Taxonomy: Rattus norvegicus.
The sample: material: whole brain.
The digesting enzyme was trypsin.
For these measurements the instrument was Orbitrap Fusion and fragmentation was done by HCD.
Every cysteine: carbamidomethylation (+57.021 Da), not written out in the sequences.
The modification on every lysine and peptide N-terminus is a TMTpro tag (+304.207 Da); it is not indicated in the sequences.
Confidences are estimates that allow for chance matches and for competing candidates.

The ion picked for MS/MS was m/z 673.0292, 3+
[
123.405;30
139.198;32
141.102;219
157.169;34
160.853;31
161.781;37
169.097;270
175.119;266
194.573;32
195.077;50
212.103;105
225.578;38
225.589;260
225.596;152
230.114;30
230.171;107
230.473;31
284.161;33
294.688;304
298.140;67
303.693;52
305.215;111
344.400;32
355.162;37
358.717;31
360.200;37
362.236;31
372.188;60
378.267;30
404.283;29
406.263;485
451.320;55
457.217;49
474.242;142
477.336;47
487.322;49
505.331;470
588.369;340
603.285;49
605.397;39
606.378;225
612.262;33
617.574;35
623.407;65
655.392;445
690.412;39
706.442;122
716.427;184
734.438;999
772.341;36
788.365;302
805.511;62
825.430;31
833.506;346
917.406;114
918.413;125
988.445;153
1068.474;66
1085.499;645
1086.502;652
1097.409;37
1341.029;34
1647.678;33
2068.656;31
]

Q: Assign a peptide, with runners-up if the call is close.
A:
  TVTQVVPAEGQENGQR - very high

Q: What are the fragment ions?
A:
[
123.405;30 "?"
139.198;32 "?"
141.102;219 "int PA-CO"
157.169;34 "?"
160.853;31 "?"
161.781;37 "?"
169.097;270 "int PA"
175.119;266 "y1+"
194.573;32 "?"
195.077;50 "?"
212.103;105 "int TQ-H2O"
225.578;38 "?"
225.589;260 "?"
225.596;152 "?"
230.114;30 "int TQ"
230.171;107 "?"
230.473;31 "?"
284.161;33 "?"
294.688;304 "?"
298.140;67 "int PAE"
303.693;52 "?"
305.215;111 "whole tag"
344.400;32 "?"
355.162;37 "int PAEG"
358.717;31 "?"
360.200;37 "y3+"
362.236;31 "?"
372.188;60 "?"
378.267;30 "a1+"
404.283;29 "?"
406.263;485 "b1+"
451.320;55 "?"
457.217;49 "y4-NH3+"
474.242;142 "y4+"
477.336;47 "a2+"
487.322;49 "b2-H2O+"
505.331;470 "b2+"
588.369;340 "b3-H2O+"
603.285;49 "y5+"
605.397;39 "?"
606.378;225 "b3+"
612.262;33 "int PAEGQE"
617.574;35 "?"
623.407;65 "?"
655.392;445 "?"
690.412;39 "?"
706.442;122 "a4+"
716.427;184 "b4-H2O+"
734.438;999 "b4+"
772.341;36 "?"
788.365;302 "y7+"
805.511;62 "a5+"
825.430;31 "?"
833.506;346 "b5+"
917.406;114 "y8+"
918.413;125 "y8+ M+1"
988.445;153 "y9+"
1068.474;66 "y10-NH3+"
1085.499;645 "y10+"
1086.502;652 "y10+ M+1"
1097.409;37 "?"
1341.029;34 "?"
1647.678;33 "?"
2068.656;31 "?"
]